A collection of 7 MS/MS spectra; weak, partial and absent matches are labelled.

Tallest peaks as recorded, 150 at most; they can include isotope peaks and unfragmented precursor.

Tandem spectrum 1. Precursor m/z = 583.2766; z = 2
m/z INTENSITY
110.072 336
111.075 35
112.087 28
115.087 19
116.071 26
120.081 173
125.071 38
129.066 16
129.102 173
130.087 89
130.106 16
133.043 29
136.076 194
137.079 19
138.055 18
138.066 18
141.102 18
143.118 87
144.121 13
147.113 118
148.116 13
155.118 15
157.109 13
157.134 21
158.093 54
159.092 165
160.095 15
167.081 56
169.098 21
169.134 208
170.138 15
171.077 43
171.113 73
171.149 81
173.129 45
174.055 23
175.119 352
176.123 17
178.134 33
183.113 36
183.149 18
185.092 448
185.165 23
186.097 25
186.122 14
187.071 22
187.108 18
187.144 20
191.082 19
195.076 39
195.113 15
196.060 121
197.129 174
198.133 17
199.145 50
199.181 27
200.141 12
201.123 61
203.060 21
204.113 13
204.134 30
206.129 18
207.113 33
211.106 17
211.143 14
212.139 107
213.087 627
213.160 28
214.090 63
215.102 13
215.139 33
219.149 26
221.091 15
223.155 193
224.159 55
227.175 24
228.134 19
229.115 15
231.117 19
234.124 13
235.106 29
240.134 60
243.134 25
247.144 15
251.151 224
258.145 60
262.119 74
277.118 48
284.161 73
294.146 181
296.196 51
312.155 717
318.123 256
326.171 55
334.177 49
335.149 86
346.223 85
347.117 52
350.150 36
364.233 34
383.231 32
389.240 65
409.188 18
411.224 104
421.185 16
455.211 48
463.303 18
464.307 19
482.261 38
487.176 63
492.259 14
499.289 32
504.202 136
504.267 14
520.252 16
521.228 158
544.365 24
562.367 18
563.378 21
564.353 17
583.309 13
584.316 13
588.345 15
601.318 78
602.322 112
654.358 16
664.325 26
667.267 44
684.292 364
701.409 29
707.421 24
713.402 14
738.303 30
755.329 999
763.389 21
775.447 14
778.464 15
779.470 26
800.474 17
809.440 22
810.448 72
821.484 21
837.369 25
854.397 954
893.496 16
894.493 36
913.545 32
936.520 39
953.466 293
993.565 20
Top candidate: DPVVAYWC[+57.0215]R [firm]
Error: +0.0 ppm; Bond coverage: 7 of 8; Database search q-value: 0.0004; Precursor neutral mass: 1164.539 Da
Identified fragments:
mz,ion
175.119,y1
335.149,y2
521.228,y3
684.292,y4
755.329,y5
854.397,y6
953.466,y7
213.087,b2
312.155,b3
411.224,b4
482.261,b5
157.109,y1-18
158.093,y1-17
318.123,y2-17
504.202,y3-17
667.267,y4-17
738.303,y5-17
837.369,y6-17
195.076,b2-18
294.146,b3-18
185.092,a2
284.161,a3
383.231,a4
143.118,internal VA-28
169.134,internal PV-28
171.113,internal VA
171.149,internal VV-28
197.129,internal PV
199.145,internal VV
207.113,internal AY-28
235.106,internal AY
296.196,internal PVV
334.177,internal VAY
347.117,internal WC[+57.0215]
350.150,internal YW
421.185,internal AYW
520.252,internal VAYW
112.087,R-17 immonium
133.043,C(cam) immonium
136.076,Y immonium
159.092,W immonium
137.079,Y immonium M+1
144.121,internal VA-28 M+1
160.095,W immonium M+1
170.138,internal PV-28 M+1
176.123,y1 M+1
186.097,a2 M+1
198.133,internal PV M+1
214.090,b2 M+1

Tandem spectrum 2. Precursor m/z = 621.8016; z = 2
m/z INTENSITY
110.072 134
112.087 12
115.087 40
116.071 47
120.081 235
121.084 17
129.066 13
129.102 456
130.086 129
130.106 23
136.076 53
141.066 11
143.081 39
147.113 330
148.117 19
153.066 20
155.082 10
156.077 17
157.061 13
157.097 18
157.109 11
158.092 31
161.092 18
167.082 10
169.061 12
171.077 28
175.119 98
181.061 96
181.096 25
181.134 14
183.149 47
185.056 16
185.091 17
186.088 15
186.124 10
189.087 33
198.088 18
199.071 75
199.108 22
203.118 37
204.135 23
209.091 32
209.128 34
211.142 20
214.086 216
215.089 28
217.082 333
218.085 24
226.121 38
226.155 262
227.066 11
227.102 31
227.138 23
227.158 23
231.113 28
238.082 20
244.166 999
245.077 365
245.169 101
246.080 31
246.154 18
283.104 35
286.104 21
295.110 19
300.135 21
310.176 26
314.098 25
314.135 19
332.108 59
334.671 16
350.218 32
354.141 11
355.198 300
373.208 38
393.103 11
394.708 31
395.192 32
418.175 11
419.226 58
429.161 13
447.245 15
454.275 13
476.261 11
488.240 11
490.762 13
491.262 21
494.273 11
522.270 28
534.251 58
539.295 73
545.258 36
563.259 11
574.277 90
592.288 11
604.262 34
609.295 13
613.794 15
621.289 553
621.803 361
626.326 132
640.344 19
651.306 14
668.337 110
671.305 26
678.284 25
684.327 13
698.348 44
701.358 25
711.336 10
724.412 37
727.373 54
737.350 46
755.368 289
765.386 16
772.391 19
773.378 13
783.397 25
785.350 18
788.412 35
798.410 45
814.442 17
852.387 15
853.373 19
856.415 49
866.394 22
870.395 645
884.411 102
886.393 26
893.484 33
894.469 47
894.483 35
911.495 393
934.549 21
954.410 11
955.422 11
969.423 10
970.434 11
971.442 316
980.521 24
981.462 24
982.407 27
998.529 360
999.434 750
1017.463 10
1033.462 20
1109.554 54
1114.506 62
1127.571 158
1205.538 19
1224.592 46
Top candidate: DESPLRGDEPK [firm]
Error: -0.1 ppm; Bond coverage: 10 of 10; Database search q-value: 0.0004; Precursor neutral mass: 1241.589 Da
Identified fragments:
mz,ion
147.113,y1
244.166,y2
373.208,y3
488.240,y4
545.258,y5
701.358,y6
814.442,y7
911.495,y8
998.529,y9
1127.571,y10
245.077,b2
332.108,b3
429.161,b4
698.348,b6
755.368,b7
870.395,b8
999.434,b9
129.102,y1-18
130.086,y1-17
226.155,y2-18
227.138,y2-17
355.198,y3-18
684.327,y6-17
893.484,y8-18
894.469,y8-17
447.245,y8-18^2+
980.521,y9-18
490.762,y9-18^2+
1109.554,y10-18
227.066,b2-18
314.098,b3-18
852.387,b8-18
853.373,b8-17
982.407,b9-17
217.082,a2
727.373,a7
971.442,a9
621.803,p^2+
157.097,internal SP-28
167.082,internal SP-18
183.149,internal PL-28
185.091,internal SP
199.108,internal EP-28
209.091,internal EP-18
211.142,internal PL
227.102,internal EP
314.135,internal ESP
454.275,internal SPLR
539.295,internal PLRGD
668.337,internal PLRGDE
112.087,R-17 immonium
130.106,y1-18 M+1
148.117,y1 M+1
218.085,a2 M+1
245.169,y2 M+1
246.080,b2 M+1
894.483,y8-18 M+1

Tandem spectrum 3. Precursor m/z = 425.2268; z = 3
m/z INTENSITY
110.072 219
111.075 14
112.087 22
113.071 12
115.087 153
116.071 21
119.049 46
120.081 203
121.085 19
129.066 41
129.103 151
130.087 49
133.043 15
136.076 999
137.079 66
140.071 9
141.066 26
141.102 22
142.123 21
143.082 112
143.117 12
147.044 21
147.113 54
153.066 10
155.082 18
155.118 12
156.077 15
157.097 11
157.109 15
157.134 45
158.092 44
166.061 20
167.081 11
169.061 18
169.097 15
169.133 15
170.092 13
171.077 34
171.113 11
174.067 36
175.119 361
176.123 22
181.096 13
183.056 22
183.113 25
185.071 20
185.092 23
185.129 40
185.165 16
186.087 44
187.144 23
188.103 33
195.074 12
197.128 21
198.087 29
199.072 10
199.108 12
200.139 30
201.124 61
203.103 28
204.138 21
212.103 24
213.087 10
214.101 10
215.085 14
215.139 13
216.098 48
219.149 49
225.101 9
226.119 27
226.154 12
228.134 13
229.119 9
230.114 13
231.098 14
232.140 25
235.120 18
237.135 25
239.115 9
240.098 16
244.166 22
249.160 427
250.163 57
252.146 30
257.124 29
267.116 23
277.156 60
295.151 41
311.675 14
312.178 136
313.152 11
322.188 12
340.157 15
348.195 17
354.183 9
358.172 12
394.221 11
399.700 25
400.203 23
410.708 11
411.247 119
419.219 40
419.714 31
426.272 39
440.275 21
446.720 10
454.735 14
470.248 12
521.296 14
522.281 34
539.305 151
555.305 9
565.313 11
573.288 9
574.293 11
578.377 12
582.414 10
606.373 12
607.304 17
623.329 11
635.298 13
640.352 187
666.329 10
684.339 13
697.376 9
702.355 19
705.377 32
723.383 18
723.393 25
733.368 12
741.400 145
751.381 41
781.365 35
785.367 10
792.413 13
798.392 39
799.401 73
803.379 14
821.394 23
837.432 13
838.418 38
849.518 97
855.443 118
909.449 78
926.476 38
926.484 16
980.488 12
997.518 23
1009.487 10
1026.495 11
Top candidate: YIAANTTQVHR [firm]
Error: +0.9 ppm; Bond coverage: 9 of 10; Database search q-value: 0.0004; Precursor neutral mass: 1272.659 Da
Identified fragments:
mz,ion
175.119,y1
312.178,y2
411.247,y3
539.305,y4
640.352,y5
741.400,y6
855.443,y7
926.476,y8
997.518,y9
277.156,b2
348.195,b3
157.109,y1-18
158.092,y1-17
295.151,y2-17
394.221,y3-17
521.296,y4-18
522.281,y4-17
623.329,y5-17
311.675,y5-18^2+
723.393,y6-18
837.432,y7-18
838.418,y7-17
419.714,y7-17^2+
909.449,y8-17
454.735,y8-18^2+
980.488,y9-17
249.160,a2
419.219,p-18^3+
115.087,internal AA-28
143.082,internal AA
157.134,internal IA-28
185.092,internal TT-18
185.129,internal IA
186.087,internal AN
188.103,internal NT-28
198.087,internal NT-18
200.139,internal QV-28
203.103,internal TT
212.103,internal TQ-18
216.098,internal NT
228.134,internal QV
230.114,internal TQ
237.135,internal VH
257.124,internal AAN
358.172,internal AANT
110.072,H immonium
112.087,R-17 immonium
136.076,Y immonium
111.075,H immonium M+1
137.079,Y immonium M+1
176.123,y1 M+1
250.163,a2 M+1

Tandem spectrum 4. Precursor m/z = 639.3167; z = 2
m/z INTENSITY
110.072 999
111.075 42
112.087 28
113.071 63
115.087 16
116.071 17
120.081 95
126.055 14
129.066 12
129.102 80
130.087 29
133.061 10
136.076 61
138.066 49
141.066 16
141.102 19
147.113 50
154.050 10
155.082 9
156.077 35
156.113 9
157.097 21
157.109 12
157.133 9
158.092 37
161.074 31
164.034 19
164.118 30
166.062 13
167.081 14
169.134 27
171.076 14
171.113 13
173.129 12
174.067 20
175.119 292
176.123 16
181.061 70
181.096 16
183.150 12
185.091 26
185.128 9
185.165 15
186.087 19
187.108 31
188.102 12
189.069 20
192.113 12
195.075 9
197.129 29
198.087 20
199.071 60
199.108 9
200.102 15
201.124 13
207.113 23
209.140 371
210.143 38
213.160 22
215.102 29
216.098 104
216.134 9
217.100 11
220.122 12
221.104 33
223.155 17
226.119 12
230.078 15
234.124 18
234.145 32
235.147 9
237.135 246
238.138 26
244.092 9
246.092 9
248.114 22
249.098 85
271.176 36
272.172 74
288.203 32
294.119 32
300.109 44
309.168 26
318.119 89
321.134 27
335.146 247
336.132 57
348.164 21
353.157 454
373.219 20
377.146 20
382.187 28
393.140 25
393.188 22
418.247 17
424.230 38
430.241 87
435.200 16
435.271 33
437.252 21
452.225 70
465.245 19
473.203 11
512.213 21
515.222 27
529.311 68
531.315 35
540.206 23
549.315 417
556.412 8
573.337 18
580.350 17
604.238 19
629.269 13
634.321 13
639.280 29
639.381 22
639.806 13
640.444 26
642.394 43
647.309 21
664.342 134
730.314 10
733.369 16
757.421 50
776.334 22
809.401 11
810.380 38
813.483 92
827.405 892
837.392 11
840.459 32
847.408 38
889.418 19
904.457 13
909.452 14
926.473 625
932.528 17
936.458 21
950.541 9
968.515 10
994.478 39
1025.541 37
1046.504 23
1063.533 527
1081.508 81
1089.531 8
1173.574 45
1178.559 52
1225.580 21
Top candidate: VPSFNC[+57.0215]TVTPR [good]
Error: -3.6 ppm; Bond coverage: 9 of 10; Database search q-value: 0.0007; Protein match: KH domain-containing, RNA-binding, signal transduction-associated protein 2 isoform X1 (LOC118277122, A0A9R0DFV0); Precursor neutral mass: 1276.619 Da
Identified fragments:
mz,ion
175.119,y1
272.172,y2
373.219,y3
573.337,y5
733.369,y6
847.408,y7
994.478,y8
1081.508,y9
1178.559,y10
197.129,b2
157.109,y1-18
158.092,y1-17
169.134,a2
112.087,R-17 immonium
120.081,F immonium
176.123,y1 M+1

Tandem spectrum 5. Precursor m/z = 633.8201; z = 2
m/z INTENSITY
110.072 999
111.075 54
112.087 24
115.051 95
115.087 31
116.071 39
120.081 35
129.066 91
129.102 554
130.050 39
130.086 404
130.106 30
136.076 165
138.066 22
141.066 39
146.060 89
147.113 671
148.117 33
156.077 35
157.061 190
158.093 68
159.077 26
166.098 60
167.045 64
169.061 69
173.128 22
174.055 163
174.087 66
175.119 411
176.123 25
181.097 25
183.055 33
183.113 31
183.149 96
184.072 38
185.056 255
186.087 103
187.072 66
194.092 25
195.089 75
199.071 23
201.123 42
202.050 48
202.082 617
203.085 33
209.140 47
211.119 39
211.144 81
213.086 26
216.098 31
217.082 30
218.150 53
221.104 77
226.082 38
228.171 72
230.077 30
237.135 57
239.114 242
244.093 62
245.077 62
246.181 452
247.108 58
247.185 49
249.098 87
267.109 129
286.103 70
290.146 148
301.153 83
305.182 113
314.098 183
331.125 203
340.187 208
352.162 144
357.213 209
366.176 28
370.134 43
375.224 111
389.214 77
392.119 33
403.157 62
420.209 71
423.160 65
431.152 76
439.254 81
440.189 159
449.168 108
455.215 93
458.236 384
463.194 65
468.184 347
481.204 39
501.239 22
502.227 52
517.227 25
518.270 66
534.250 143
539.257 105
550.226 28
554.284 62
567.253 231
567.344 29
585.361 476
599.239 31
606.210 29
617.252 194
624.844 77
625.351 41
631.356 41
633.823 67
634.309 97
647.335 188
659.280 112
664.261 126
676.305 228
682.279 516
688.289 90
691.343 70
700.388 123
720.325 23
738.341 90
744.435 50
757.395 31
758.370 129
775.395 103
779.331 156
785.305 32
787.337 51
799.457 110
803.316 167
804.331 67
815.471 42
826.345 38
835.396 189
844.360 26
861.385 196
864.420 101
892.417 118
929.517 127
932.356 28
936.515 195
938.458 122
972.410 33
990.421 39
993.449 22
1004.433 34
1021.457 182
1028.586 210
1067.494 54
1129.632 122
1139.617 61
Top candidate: EHVSDNIPEVK [fair]; alternatively EHVSDNIEPVK [speculative]
Precursor neutral mass: 1265.626 Da
Identified fragments under the best match:
mz,ion
147.113,y1
246.181,y2
375.224,y3
585.361,y5
267.109,b2
366.176,b3
682.279,b6
892.417,b8
1021.457,b9
129.102,y1-18
130.086,y1-17
228.171,y2-18
357.213,y3-18
249.098,b2-18
550.226,b5-18
1004.433,b9-17
502.227,b9-18^2+
239.114,a2
864.420,a8
633.823,p^2+
340.187,internal IPE
439.254,internal IPEV
110.072,H immonium
111.075,H immonium M+1
130.106,y1-18 M+1
148.117,y1 M+1
247.185,y2 M+1

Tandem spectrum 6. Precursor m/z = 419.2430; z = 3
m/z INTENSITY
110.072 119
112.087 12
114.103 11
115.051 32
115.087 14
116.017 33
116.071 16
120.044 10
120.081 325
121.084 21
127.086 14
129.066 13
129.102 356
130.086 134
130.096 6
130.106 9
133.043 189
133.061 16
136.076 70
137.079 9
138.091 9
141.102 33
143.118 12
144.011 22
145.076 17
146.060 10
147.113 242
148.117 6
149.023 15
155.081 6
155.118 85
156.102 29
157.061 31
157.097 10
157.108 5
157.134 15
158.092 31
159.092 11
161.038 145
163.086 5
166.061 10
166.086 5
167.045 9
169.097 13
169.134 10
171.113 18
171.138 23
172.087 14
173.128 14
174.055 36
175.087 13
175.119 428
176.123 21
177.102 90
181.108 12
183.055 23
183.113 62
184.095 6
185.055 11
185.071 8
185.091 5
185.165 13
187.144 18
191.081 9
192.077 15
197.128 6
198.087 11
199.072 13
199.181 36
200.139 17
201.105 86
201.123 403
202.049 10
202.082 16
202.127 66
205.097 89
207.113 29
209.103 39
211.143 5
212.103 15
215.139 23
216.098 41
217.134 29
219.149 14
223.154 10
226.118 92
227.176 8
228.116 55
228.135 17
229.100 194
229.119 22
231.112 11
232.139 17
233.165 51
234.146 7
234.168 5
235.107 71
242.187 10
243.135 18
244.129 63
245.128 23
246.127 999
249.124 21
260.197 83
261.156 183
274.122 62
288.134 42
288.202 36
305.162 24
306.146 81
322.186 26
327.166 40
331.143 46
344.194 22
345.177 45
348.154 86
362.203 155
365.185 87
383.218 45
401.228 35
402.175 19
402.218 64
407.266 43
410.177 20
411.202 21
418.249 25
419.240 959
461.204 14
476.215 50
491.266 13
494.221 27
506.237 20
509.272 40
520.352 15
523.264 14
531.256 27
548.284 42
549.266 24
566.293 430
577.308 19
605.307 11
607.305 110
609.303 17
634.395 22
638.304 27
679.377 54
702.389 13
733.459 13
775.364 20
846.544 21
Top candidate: SNAHLVNLFLK [good]
Error: -1.0 ppm; Bond coverage: 8 of 10; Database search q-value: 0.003; Precursor neutral mass: 1254.707 Da
Identified fragments:
mz,ion
147.113,y1
260.197,y2
407.266,y3
520.352,y4
634.395,y5
733.459,y6
846.544,y7
202.082,b2
410.177,b4
523.264,b5
129.102,y1-18
130.086,y1-17
242.187,y2-18
185.055,b2-17
506.237,b5-17
605.307,b6-17
419.240,p^3+
110.072,H immonium
120.081,F immonium
121.084,F immonium M+1
130.106,y1-18 M+1
148.117,y1 M+1

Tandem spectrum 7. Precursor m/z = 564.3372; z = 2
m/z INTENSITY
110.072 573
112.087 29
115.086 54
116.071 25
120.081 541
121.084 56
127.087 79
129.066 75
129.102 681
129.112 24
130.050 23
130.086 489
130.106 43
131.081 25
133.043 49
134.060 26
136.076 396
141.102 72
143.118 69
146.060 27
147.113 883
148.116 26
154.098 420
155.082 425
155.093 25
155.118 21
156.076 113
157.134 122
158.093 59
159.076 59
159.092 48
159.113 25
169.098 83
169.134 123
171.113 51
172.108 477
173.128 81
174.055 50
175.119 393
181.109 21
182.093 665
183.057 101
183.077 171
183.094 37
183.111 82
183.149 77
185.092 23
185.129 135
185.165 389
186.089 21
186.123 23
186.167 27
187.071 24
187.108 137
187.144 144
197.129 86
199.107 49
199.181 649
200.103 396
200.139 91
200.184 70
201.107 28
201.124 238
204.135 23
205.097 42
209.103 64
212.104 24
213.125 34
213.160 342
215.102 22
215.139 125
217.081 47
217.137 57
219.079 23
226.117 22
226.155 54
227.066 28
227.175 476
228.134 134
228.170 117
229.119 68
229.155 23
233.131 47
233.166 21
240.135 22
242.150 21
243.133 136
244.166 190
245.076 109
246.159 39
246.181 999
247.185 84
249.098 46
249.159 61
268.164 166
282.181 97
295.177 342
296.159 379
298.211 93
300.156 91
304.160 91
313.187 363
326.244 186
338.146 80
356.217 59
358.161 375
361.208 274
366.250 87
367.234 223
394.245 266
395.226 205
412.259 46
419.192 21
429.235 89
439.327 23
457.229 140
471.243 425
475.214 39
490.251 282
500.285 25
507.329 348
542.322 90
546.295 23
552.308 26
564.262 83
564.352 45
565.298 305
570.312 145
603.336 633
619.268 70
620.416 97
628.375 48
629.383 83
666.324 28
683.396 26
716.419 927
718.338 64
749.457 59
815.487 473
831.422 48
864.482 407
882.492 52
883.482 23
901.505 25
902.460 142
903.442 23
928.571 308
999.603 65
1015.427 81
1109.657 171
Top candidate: QALVLLEDVK [firm]
Error: +0.1 ppm; Bond coverage: 9 of 9; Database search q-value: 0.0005; Protein match: SFRICE_001244 (LOC118271247, A0A2H1V8B2); Precursor neutral mass: 1126.660 Da
Identified fragments:
mz,ion
147.113,y1
246.181,y2
361.208,y3
490.251,y4
603.336,y5
716.419,y6
815.487,y7
928.571,y8
999.603,y9
200.103,b2
313.187,b3
412.259,b4
882.492,b8
129.102,y1-18
130.086,y1-17
228.170,y2-18
229.155,y2-17
182.093,b2-18
183.077,b2-17
295.177,b3-18
296.159,b3-17
394.245,b4-18
395.226,b4-17
507.329,b5-18
620.416,b6-18
749.457,b7-18
864.482,b8-18
172.108,a2
157.134,internal AL-28
185.129,internal AL
185.165,internal LV-28
187.108,internal DV-28
199.181,internal LL-28
213.160,internal LV
215.102,internal DV
215.139,internal LE-28
217.081,internal ED-28
227.066,internal ED-18
227.175,internal LL
243.133,internal LE
245.076,internal ED
326.244,internal LVL
356.217,internal LLE
358.161,internal LED
439.327,internal LVLL
457.229,internal LEDV
471.243,internal LLED
148.116,y1 M+1
183.094,b2-18 M+1
186.167,internal LV-28 M+1
200.184,internal LL-28 M+1
201.107,b2 M+1
247.185,y2 M+1

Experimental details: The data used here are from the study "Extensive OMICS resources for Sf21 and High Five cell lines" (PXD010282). The study's record names Spodoptera frugiperda and Trichoplusia ni. Proteolytic enzyme: trypsin. These are deconvoluted peaks, so an ion of higher charge, the precursor included, can appear at its 1+ m/z.